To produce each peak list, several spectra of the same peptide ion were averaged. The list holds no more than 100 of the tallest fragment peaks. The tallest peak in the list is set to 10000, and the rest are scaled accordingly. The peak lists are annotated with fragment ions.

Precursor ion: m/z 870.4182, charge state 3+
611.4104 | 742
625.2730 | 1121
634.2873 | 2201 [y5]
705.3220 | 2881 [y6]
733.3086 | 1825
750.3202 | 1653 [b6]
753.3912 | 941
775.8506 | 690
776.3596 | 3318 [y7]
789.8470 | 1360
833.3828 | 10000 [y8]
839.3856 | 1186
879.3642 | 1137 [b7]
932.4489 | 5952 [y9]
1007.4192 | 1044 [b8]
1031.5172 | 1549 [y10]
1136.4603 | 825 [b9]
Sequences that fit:
1. YEESLQEQELTDIVVGAAC(cam)ADLR [0.90]
Modified residues: carbamidomethylation on C19; Elemental formula: C110H177N29O42S; Bond coverage: 10 of 22

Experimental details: Taxonomy: Zea mays. Peptide fragmentation: CID.